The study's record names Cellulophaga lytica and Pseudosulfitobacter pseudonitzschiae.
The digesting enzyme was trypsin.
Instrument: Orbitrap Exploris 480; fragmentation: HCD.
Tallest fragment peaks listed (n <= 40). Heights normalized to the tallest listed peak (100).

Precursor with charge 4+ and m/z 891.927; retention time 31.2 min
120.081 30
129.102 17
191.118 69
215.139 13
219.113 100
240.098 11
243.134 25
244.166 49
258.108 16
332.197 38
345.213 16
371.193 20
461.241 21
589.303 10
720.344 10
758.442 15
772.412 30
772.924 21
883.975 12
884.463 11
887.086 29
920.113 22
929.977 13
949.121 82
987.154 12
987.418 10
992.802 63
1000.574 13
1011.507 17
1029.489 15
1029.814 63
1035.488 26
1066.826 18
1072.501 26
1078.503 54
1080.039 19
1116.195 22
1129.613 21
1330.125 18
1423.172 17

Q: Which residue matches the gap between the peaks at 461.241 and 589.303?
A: The distance between the peaks is 128.062, which fits the residue mass of glutamine (Q), 128.059.

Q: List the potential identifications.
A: {"AFIEQMSVDEQQHYAEDGGATKEEIAQITTPK": "secure"}

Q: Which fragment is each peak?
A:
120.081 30 immonium F
129.102 17 y1-18
191.118 69 a2
215.139 13 internal-IT
219.113 100 b2
240.098 11 internal-EQ-18
243.134 25 internal-IE
244.166 49 y2
258.108 16 internal-EQ
332.197 38 b3
345.213 16 y3
371.193 20 internal-IEQ
461.241 21 b4
589.303 10 b5
720.344 10 b6
758.442 15 y7
772.412 30 y15^2
772.924 21 n/a
883.975 12 n/a
884.463 11 n/a
887.086 29 y24^3
920.113 22 y25^3
929.977 13 y18^2
949.121 82 y26^3
987.154 12 n/a
987.418 10 n/a
992.802 63 y27^3
1000.574 13 y9
1011.507 17 y19^2
1029.489 15 n/a
1029.814 63 n/a
1035.488 26 y28^3
1066.826 18 n/a
1072.501 26 n/a
1078.503 54 y29^3
1080.039 19 y20^2
1116.195 22 y30^3
1129.613 21 y10
1330.125 18 y24^2
1423.172 17 y26^2